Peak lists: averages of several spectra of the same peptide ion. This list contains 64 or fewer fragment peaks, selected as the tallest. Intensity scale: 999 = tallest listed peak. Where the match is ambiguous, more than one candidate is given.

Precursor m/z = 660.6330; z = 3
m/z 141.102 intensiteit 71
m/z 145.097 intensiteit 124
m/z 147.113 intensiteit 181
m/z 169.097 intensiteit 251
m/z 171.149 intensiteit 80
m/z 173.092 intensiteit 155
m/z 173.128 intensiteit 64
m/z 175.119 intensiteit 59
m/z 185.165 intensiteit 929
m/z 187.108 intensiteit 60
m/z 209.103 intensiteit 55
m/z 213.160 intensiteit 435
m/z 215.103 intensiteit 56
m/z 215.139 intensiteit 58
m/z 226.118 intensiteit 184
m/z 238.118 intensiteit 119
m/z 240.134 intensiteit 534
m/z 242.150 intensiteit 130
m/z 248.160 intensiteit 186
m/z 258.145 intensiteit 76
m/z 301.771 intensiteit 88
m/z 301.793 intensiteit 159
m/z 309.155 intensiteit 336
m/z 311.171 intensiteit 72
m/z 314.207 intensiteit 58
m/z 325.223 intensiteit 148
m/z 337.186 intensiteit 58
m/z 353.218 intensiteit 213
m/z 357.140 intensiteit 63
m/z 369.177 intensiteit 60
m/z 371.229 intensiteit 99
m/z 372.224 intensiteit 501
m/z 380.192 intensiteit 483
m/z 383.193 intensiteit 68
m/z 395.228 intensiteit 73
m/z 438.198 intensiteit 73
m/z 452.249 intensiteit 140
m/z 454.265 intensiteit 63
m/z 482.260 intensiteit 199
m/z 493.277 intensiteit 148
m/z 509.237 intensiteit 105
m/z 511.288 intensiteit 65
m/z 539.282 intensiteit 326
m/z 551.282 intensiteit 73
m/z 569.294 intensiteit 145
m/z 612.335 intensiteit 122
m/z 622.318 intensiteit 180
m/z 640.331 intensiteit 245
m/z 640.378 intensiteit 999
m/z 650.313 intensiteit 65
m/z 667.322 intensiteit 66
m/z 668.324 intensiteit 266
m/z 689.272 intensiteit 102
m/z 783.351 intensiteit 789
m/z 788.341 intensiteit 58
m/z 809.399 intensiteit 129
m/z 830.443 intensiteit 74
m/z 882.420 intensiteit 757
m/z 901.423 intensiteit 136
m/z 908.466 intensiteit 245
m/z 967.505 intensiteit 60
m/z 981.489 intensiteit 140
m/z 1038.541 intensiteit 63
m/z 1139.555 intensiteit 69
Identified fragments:
m/z 147.11: y1 +K
m/z 248.16: y2 +T
m/z 395.23: y3 +F
m/z 452.25: y4 +G
m/z 539.28: y5 +S
m/z 668.32: y6 +E
m/z 783.35: y7 +D
m/z 882.42: y8 +V
m/z 981.49: y9 +V
m/z 1139.56: y11 +GT
m/z 213.16: b2 +VI
m/z 314.21: b3 +T
m/z 650.31: y6-H2O
m/z 454.27: b5-H3PO4
m/z 569.29: b6-H3PO4
m/z 901.42: b10-H3PO4
m/z 185.17: a2
m/z 145.10: int TA-CO
m/z 173.09: int TA
m/z 187.11: int VD-CO
m/z 215.10: int VD
m/z 215.14: int IT
m/z 240.13: int GTV-H2O
m/z 258.15: int GTV
ID: VITAS(ph)DSSGTVVDESGFTK
Match confidence: 60%
Lower-ranked matches: VITASDSS(ph)GTVVDESGFTK - 15%; VITASDS(ph)SGTVVDESGFTK - 15%; VIT(ph)ASDSSGTVVDESGFTK - 5%
Protein match: NADP-specific glutamate dehydrogenase (gdhA, P00370)
Residues: 258-276
Taxon: Escherichia coli

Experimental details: The biological source of the sample is Escherichia coli. Which fragmentation method? HCD.